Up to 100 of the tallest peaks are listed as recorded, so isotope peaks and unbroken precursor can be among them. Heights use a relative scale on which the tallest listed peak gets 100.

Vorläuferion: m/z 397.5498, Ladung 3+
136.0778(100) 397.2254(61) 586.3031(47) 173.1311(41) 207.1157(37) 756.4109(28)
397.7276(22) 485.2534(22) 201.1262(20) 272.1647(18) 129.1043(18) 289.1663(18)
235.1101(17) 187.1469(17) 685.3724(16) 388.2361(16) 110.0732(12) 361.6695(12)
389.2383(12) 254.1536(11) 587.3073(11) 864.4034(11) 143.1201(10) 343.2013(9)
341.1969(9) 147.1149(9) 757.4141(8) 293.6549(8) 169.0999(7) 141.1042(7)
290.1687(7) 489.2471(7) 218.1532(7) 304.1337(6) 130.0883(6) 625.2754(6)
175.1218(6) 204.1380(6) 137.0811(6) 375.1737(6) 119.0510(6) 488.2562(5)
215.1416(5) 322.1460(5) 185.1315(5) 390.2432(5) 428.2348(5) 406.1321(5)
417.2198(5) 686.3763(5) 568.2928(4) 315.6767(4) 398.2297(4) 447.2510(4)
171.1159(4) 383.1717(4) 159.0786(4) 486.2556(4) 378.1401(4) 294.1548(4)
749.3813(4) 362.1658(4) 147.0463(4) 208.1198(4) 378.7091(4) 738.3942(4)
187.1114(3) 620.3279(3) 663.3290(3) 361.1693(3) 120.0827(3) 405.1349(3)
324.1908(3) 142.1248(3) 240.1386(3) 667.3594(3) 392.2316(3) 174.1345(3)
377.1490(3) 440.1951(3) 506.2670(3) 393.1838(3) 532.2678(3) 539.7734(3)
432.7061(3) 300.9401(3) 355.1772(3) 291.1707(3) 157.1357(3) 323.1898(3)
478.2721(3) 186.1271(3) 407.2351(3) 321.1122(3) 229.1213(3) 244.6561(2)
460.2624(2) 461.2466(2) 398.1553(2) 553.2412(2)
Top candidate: YASIAVTGSHGK
Conf.: 99%
Other contenders: n/a
Calculated monoisotopic mass: 1189.6091 Da | Intensity explained: 62% | Backbone bonds with an ion: 10 of 11 | Protein: UDP-N-acetylmuramate--L-alanine ligase (murC, A0A1D2KZZ0) | Neutral mass: 1189.628 Da | Termini: one end was not made by the enzyme | Order not fixed by the main ion series: Y1-A2
Peak assignments: 136.0778 is imm(Y) | 586.3031 is y6 | 173.1311 is internal-SI-CO | 207.1157 is a2 | 756.4109 is y8 | 485.2534 is y5 | 201.1262 is internal-SI | 272.1647 is internal-ASI | 129.1043 is y1-H2O | 235.1101 is b2 | 685.3724 is y7 | 110.0732 is imm(H) | 254.1536 is internal-ASI-H2O | 587.3073 is y6 iso1 | 143.1201 is internal-AV-CO | 343.2013 is internal-ASIA | 341.1969 is y3 | 147.1149 is y1 | 757.4141 is y8 iso1 | 293.6549 is y6^2+ | 304.1337 is b3-H2O | 130.0883 is y1-NH3 | 204.1380 is y2 | 137.0811 is imm(Y) iso1 | 488.2562 is b5-H2O | 322.1460 is b3 | 185.1315 is internal-IA | 428.2348 is y4 | 417.2198 is b4-H2O | 686.3763 is y7 iso1 | 568.2928 is y6-H2O | 171.1159 is internal-AV | 383.1717 is internal-TGSH | 159.0786 is internal-AS | 486.2556 is y5 iso1 | 294.1548 is y6^2+ iso1 | 208.1198 is a2 iso1 | 378.7091 is y8^2+ | 738.3942 is y8-H2O | 187.1114 is y2-NH3 | 667.3594 is y7-H2O | 174.1345 is internal-SI-CO iso1 | 506.2670 is b5 | 157.1357 is internal-IA-CO | 323.1898 is y3-H2O | 478.2721 is a5 | 186.1271 is y2-H2O

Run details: The sample: material: bacterial cells; medium: meat simulation medium; time: exponential growth phase. The digestion used trypsin. The mass spectrometer used was Q Exactive HF-X, with HCD as the fragmentation method.